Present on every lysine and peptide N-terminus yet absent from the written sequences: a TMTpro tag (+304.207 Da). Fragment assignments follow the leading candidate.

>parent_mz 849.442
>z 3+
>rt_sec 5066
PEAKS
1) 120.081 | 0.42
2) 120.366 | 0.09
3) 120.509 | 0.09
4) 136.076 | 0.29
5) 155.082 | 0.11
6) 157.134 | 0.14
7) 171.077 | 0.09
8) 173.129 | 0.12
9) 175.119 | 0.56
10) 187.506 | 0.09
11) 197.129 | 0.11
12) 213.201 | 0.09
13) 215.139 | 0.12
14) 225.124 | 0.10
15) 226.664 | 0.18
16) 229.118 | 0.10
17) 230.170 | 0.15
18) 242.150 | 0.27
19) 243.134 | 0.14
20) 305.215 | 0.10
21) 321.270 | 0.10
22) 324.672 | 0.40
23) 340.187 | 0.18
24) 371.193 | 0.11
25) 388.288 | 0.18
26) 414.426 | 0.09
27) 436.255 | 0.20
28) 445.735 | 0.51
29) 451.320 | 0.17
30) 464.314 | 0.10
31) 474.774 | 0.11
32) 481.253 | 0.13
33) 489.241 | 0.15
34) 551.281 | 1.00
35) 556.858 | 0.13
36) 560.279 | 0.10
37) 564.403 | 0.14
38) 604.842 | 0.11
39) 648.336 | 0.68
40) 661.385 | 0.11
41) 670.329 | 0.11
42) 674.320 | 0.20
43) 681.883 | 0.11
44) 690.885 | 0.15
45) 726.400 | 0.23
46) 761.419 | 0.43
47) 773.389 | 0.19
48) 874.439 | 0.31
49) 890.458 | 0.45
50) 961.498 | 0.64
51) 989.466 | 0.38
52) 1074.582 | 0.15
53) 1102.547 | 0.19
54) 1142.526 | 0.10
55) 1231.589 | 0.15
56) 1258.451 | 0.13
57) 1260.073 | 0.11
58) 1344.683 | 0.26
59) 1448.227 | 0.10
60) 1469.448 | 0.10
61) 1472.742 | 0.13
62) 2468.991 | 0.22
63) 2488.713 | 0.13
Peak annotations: 175.119 (y1) | 489.241 (y4) | 560.279 (y5) | 674.320 (y6) | 773.389 (y7) | 874.439 (y8) | 989.466 (y9) | 1102.547 (y10) | 1231.589 (y11) | 1344.683 (y12) | 1472.742 (y13) | 436.255 (b1) | 551.281 (b2) | 648.336 (b3) | 761.419 (b4) | 890.458 (b5) | 961.498 (b6) | 1074.582 (b7) | 215.139 (LE-CO internal) | 225.124 (LE-H2O internal) | 229.118 (LD internal) | 242.150 (IQ internal) | 243.134 (LE internal) | 340.187 (PLE internal) | 371.193 (QLE internal) | 305.215 (cleaved tag)
Likeliest peptide: MDPLEAIQLELDTVNAQADR
Confidence in the match: 99%
Alternative assignments: n/a
Modifications: only the fixed ones
Explained intensity: 56%
Bond coverage: 17 of 19
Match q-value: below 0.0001
From protein: Testis-specific Y-encoded-like protein 1 (TSPYL1, Q9H0U9)
Position in protein: 229-248
Order not shown by the fragments: Q17-D19

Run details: The sample was obtained from Homo sapiens. Sample conditions: strain: LNCaP; material: nuclear lysate. enzyme=trypsin. Instrument: Orbitrap Exploris 480; fragmentation: HCD.